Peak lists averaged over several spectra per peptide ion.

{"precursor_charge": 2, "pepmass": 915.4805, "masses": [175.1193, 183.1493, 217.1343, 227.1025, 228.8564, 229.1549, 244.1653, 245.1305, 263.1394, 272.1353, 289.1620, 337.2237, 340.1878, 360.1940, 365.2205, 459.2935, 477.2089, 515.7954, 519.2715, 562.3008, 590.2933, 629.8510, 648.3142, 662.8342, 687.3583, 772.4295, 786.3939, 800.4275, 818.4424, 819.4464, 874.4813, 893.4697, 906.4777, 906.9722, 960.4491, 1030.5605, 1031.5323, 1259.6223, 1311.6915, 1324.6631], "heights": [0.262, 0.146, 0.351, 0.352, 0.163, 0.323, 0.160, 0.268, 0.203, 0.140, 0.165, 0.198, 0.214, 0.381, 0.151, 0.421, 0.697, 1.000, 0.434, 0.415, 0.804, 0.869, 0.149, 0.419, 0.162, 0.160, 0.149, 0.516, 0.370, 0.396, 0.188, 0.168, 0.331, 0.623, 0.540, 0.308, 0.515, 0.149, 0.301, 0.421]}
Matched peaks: 175.1193 y1; 272.1353 y3-NH3; 289.1620 y3; 515.7954 y9 2+; 519.2715 y5; 629.8510 y11 2+; 648.3142 y6; 687.3583 y12 2+; 874.4813 y8; 906.4777 prec-H2O 2+; 906.9722 prec-NH3 2+; 1311.6915 b11
Hits:
- INQTDIDRLIEMVGGR (prob. 99%)
Calculated monoisotopic mass: 1828.9465 Da
Share of listed intensity explained: 33%
Bond coverage: 8 of 15
Order not fixed by the main ion series: I1-T4, I6-D7, M12-V13

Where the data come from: Sample organism: Escherichia coli. Fragmentation was carried out by HCD.